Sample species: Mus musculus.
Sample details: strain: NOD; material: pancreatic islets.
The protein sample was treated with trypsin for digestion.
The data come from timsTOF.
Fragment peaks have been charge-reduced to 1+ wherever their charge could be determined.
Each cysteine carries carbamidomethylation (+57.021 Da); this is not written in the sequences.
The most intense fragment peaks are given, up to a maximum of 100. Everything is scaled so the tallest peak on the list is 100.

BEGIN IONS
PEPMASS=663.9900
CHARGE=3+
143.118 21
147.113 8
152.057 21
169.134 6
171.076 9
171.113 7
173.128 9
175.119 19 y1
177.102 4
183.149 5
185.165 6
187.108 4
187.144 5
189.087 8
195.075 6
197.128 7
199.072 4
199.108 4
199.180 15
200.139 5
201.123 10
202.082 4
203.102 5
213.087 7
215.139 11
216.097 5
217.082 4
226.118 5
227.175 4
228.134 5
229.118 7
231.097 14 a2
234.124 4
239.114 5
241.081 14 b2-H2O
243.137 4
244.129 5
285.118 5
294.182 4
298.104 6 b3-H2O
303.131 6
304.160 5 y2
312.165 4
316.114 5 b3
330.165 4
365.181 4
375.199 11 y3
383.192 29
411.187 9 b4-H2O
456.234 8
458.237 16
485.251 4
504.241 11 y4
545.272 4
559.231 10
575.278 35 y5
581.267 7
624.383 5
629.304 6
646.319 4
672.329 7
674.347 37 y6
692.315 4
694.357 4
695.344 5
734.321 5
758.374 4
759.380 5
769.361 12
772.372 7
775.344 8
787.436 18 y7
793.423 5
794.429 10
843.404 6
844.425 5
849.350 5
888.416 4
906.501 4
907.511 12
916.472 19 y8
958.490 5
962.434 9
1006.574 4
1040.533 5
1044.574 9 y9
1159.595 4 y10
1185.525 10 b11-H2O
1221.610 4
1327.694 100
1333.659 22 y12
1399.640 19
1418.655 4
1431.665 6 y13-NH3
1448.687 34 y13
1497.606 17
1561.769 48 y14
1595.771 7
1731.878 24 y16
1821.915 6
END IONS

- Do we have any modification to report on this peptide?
  The answer is no.

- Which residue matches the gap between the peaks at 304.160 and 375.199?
  It works out to 71.039, which fits alanine (A) (residue mass 71.037).

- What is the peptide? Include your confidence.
  EEGIIDSSDKEIVAEAER, 99%

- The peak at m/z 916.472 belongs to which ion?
  Ion: y8. m/z: 916.472. Corresponds to the last 8 residues (EIVAEAER), charge 1+.

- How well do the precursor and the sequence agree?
  Referenced to the computed m/z of 663.9919, the error is -2.8 ppm.

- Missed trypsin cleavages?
  Total missed: 1 (after K10).